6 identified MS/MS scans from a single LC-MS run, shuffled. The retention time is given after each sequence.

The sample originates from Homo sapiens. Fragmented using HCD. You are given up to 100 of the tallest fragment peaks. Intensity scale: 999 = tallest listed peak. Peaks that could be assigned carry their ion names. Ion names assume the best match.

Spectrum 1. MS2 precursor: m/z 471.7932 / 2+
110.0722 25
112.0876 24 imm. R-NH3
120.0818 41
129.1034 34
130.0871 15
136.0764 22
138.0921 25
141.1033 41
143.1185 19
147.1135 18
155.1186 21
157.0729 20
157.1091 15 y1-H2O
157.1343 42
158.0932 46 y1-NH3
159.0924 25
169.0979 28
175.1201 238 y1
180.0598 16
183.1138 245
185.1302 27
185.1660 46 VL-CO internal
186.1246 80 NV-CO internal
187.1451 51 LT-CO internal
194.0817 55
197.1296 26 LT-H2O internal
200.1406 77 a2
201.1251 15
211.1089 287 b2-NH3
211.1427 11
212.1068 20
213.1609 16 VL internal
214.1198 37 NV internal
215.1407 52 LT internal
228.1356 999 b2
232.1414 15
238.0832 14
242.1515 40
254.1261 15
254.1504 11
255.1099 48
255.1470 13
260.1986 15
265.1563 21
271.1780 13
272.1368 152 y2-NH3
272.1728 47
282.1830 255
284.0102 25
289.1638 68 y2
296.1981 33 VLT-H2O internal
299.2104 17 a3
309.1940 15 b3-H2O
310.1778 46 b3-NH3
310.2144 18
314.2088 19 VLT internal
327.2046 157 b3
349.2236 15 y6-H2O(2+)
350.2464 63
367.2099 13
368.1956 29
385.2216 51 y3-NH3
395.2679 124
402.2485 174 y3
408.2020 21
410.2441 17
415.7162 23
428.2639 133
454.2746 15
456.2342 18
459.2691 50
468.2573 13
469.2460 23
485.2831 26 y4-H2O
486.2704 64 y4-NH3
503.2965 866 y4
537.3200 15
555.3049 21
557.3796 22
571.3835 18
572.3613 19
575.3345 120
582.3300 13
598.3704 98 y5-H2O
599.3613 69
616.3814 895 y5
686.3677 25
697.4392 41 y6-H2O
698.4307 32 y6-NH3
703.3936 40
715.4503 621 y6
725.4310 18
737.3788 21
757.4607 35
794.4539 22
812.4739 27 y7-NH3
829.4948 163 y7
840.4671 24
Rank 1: LNVLTLNR [high, 99%]
RT: 40.3 min

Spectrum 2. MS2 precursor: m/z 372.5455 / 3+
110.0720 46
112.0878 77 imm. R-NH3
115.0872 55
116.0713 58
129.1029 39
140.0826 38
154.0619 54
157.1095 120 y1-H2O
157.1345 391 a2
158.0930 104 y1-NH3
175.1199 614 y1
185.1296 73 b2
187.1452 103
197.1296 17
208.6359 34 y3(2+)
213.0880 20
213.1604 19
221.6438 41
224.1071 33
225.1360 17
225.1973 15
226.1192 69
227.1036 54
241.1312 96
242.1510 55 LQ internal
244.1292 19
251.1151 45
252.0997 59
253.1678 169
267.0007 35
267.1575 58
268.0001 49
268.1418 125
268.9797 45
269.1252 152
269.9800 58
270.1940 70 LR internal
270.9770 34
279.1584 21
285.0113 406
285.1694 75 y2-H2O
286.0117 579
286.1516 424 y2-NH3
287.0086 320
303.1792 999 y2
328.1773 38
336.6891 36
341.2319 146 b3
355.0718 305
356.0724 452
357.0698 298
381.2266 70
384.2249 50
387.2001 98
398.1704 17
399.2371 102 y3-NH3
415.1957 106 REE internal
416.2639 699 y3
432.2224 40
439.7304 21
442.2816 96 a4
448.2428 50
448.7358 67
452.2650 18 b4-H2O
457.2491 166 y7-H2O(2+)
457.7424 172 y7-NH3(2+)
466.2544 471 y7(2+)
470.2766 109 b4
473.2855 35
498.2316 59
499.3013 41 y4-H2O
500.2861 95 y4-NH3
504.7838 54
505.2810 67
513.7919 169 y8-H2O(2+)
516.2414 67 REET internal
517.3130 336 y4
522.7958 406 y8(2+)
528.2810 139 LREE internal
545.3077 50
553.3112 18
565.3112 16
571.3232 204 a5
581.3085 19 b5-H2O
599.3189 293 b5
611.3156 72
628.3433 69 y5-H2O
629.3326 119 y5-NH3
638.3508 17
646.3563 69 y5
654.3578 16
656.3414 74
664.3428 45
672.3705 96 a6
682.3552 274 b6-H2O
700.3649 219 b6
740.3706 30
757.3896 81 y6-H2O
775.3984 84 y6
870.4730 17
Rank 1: ALREETLQR [high, 99%]
RT: 24.3 min

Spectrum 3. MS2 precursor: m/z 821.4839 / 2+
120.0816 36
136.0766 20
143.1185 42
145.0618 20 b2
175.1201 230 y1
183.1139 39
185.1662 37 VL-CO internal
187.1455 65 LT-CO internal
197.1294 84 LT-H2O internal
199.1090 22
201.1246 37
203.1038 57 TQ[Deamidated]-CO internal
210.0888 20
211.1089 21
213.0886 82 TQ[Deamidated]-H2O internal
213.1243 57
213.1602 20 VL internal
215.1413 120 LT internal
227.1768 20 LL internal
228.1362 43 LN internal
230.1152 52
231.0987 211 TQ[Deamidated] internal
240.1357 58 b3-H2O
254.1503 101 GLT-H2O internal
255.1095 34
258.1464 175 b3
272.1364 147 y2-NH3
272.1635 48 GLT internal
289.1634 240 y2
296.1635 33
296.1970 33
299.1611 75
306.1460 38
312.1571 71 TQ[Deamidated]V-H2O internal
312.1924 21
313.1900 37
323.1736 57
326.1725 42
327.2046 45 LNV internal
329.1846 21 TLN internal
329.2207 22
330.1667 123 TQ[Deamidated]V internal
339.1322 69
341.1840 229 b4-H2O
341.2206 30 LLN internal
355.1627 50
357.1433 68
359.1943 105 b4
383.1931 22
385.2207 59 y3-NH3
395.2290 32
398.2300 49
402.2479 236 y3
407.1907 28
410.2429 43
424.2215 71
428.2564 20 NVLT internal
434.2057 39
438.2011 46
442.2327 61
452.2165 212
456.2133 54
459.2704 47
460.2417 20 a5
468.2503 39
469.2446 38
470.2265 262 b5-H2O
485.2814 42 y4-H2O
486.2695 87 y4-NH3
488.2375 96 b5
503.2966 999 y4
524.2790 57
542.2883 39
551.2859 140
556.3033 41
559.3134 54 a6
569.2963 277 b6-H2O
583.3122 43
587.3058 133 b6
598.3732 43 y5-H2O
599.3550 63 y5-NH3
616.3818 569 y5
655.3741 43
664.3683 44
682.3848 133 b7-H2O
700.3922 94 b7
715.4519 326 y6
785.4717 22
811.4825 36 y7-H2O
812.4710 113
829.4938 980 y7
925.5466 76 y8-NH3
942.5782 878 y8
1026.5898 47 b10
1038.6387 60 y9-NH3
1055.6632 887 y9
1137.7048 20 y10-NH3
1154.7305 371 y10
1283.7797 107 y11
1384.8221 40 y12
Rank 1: SGLTQ[Deamidated]VLLNVLTLNR [high, 99%]
RT: 61.4 min

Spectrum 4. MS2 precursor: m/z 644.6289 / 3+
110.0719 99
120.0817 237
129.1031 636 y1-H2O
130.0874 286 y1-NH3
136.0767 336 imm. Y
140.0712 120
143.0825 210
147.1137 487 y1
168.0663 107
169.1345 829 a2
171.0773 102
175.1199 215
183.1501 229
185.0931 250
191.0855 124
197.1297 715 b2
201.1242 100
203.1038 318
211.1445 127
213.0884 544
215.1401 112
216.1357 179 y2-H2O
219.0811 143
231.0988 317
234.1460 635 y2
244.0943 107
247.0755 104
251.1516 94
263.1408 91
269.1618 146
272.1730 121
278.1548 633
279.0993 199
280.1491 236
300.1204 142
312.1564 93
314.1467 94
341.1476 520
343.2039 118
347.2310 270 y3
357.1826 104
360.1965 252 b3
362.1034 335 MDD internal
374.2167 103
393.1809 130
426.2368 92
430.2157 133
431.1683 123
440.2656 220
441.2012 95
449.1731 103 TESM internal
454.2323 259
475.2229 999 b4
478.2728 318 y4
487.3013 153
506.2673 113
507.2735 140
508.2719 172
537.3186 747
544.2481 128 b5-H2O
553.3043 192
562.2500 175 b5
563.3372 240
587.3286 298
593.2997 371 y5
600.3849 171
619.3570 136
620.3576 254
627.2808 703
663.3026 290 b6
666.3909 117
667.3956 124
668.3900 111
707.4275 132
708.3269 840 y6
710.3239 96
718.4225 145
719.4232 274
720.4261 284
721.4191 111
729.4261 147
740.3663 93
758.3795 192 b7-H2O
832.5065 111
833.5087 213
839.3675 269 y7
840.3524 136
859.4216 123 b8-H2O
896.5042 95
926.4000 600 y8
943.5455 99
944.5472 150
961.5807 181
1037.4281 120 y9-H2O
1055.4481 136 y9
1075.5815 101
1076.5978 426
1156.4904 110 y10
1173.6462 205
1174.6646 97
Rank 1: PVYDSTITESMDDMLSK [high, 99%]
RT: 52.1 min

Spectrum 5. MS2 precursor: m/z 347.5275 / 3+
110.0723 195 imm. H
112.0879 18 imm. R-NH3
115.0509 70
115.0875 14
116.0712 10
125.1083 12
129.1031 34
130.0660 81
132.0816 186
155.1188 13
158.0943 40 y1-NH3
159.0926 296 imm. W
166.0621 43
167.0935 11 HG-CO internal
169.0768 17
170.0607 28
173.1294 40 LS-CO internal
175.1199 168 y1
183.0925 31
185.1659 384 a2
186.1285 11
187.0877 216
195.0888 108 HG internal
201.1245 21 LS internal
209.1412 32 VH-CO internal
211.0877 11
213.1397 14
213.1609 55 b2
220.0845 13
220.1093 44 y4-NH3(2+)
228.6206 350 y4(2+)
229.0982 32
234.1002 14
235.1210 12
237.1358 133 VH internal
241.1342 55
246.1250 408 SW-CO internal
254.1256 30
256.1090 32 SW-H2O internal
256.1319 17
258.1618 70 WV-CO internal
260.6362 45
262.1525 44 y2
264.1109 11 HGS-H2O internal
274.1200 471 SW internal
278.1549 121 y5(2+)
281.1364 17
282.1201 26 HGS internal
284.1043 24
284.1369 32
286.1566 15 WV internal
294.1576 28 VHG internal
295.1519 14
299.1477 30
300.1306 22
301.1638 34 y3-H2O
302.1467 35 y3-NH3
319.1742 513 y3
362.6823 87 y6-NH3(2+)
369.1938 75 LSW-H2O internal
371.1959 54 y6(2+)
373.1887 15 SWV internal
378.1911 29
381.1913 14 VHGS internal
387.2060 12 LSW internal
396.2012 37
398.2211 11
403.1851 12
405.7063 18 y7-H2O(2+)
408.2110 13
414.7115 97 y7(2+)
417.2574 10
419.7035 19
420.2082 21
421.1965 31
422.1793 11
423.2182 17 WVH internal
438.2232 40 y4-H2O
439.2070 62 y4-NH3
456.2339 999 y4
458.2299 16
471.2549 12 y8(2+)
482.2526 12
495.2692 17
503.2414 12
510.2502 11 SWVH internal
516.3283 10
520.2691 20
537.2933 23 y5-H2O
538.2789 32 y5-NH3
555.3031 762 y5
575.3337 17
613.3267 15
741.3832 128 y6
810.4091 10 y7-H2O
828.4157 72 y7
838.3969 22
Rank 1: VLSWVHGSR [high, 99%]
RT: 32.5 min

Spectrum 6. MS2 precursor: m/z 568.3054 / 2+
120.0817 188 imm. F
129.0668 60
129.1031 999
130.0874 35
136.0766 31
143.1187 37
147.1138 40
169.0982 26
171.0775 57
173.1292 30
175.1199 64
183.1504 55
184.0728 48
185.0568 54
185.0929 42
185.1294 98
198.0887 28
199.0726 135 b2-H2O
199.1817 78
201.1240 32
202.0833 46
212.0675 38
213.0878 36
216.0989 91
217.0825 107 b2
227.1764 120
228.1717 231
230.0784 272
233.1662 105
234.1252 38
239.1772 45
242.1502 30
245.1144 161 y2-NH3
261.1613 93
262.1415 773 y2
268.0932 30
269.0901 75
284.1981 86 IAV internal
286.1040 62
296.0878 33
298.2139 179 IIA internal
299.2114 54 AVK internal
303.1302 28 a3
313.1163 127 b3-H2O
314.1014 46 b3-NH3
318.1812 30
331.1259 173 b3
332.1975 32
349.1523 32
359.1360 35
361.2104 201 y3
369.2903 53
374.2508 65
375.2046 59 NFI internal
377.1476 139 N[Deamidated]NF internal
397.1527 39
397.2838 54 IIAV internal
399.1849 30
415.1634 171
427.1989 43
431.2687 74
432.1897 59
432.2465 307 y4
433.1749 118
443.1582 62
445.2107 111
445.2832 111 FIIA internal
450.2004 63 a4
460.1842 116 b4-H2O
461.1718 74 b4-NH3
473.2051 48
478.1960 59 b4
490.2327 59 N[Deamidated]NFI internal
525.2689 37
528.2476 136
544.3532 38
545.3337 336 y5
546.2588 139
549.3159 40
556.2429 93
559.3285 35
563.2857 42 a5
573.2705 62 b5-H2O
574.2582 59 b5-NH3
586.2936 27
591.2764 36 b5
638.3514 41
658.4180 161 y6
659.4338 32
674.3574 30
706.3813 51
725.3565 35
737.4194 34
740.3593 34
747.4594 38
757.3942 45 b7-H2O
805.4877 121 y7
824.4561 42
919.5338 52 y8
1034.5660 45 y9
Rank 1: TN[Deamidated]NFIIAVKD [fairly high, 85%]; TNN[Deamidated]FIIAVKD [very low, 10%]
Localization is not certain.
RT: 42.0 min